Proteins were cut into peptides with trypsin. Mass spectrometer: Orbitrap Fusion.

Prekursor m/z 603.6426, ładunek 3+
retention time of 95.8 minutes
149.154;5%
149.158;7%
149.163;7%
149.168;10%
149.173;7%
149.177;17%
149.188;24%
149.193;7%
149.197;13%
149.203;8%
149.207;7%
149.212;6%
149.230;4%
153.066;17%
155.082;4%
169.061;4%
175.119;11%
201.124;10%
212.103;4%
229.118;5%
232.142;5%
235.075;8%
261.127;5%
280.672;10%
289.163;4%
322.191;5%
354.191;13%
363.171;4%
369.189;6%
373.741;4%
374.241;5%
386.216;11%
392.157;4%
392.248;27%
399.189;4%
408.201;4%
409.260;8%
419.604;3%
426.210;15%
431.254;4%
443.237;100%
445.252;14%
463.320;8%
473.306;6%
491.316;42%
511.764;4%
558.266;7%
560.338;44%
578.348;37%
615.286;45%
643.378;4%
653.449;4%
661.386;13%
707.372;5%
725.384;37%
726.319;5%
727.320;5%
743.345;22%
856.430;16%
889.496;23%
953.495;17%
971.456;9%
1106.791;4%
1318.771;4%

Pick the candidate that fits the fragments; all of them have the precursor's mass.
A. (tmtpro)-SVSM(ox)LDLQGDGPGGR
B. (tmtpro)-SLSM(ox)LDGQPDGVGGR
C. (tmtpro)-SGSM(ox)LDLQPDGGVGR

(tmtpro)-SVSM(ox)LDLQGDGPGGR, labeled A. Totals of matched b and y ions: 15 for A, 5 for B and 4 for C.

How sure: 99%
Interpreted peaks: int(GP) at 155.082; y1 at 175.119; int(LD-28) at 201.124; int(GPG) at 212.103; int(LD) at 229.118; y2 at 232.142; int(SM(ox)) at 235.075; int(M(ox)L) at 261.127; y3 at 289.163; y8-18^2 at 363.171; y4-17 at 369.189; y4 at 386.216; b1 at 392.248; y5-17 at 426.210; y5 at 443.237; a2 at 463.320; b2-18 at 473.306; b2 at 491.316; y6 at 558.266; b3-18 at 560.338; b3 at 578.348; y7 at 615.286; b4-64 at 661.386; b4-18 at 707.372; b4 at 725.384; y8-17 at 726.319; y8 at 743.345; y9 at 856.430; b6-64 at 889.496; b6 at 953.495; y10 at 971.456